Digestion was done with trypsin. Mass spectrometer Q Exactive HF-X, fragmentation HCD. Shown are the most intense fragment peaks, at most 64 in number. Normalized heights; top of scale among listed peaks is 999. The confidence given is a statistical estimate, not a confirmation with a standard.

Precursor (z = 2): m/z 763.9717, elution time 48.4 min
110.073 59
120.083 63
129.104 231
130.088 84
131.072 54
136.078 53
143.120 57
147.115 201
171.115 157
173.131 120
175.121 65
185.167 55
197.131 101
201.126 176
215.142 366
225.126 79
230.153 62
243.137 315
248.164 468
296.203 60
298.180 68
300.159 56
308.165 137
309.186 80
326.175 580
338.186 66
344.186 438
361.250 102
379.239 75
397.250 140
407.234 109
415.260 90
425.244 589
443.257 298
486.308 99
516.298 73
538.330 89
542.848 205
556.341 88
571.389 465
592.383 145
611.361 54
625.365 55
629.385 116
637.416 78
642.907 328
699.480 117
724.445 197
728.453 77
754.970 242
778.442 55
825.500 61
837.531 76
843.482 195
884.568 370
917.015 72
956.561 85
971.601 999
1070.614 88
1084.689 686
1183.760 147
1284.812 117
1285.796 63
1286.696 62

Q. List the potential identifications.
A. ELTVISGQKPLITK
Reliability: 99%
Competing matches: none in contention

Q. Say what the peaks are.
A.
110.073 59 ?
120.083 63 ?
129.104 231 y1-H2O+
130.088 84 y1-NH3+
131.072 54 ?
136.078 53 ?
143.120 57 ?
147.115 201 y1+
171.115 157 ?
173.131 120 int TV-CO
175.121 65 ?
185.167 55 ?
197.131 101 ?
201.126 176 int TV
215.142 366 a2+
225.126 79 b2-H2O+
230.153 62 y2-H2O+
243.137 315 b2+
248.164 468 y2+
296.203 60 ?
298.180 68 ?
300.159 56 ?
308.165 137 ?
309.186 80 ?
326.175 580 b3-H2O+
338.186 66 ?
344.186 438 b3+
361.250 102 y3+
379.239 75 ?
397.250 140 ?
407.234 109 ?
415.260 90 a4+
425.244 589 b4-H2O+
443.257 298 b4+
486.308 99 y9++
516.298 73 ?
538.330 89 b5-H2O+
542.848 205 y10++
556.341 88 b5+
571.389 465 y5+
592.383 145 y11++
611.361 54 ?
625.365 55 b6-H2O+
629.385 116 ?
637.416 78 ?
642.907 328 y12++
699.480 117 y6+
724.445 197 ?
728.453 77 ?
754.970 242 p-H2O++
778.442 55 ?
825.500 61 ?
837.531 76 ?
843.482 195 ?
884.568 370 y8+
917.015 72 ?
956.561 85 b9+
971.601 999 y9+
1070.614 88 ?
1084.689 686 y10+
1183.760 147 y11+
1284.812 117 y12+
1285.796 63 ?
1286.696 62 ?

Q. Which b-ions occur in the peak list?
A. b2, b3, b4, b5 and b9.

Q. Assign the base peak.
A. The peak at m/z 971.601 is y9+: the last 9 residues (SGQKPLITK), charge 1+.